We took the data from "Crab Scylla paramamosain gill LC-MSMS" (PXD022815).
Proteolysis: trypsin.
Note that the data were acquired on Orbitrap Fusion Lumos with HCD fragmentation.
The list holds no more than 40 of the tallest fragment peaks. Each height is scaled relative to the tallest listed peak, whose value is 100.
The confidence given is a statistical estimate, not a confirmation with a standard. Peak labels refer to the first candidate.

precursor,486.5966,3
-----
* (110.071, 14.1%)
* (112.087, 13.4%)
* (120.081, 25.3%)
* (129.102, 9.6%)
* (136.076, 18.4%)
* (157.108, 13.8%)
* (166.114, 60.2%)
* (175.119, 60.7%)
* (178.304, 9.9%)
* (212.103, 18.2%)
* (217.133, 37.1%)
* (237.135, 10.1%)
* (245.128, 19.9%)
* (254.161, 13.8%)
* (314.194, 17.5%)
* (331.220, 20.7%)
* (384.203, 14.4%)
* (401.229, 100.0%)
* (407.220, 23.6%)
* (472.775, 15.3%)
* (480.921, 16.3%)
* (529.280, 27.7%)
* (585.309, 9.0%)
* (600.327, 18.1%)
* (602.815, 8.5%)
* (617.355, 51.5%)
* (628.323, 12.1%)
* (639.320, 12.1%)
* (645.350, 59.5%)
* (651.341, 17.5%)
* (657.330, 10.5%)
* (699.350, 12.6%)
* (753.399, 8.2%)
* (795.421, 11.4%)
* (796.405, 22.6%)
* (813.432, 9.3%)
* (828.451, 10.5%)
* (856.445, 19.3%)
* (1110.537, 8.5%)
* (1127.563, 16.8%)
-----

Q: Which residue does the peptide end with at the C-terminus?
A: Arginine, R.

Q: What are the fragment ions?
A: 175.119 (y(1)); 331.220 (y(2)); 166.114 (y(2)^2); 813.432 (y(7)); 407.220 (y(7)^2); 529.280 (y(9)^2); 602.815 (y(10)^2); 651.341 (y(11)^2); 254.161 (b(2)); 401.229 (b(3)); 645.350 (b(5)); 856.445 (b(7)); 1127.563 (b(10)); 157.108 (y(1)-H2O); 314.194 (y(2)-NH3); 585.309 (y(5)-NH3); 699.350 (y(6)-NH3); 795.421 (y(7)-H2O); 796.405 (y(7)-NH3); 237.135 (b(2)-NH3); 384.203 (b(3)-NH3); 628.323 (b(5)-NH3); 1110.537 (b(10)-NH3); 617.355 (a(5)); 828.451 (a(7)); 480.921 (parent-NH3^3); 212.103 (internal PN); 217.133 (internal PF-CO); 245.128 (internal PF); 639.320 (internal PNVGDR); 112.087 (imm(R-NH3)); 120.081 (imm(F))

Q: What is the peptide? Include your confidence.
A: RPFPFPNVGDRR
Certainty: secure
Next best: none

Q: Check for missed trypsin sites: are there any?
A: missed=1; after R11.

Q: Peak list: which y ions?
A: y1, y2, y7, y9, y10 and y11.

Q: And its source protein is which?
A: Collagen IV NC1 domain-containing protein (O3P69_006572, A0AAW0U336), residues 172 to 183.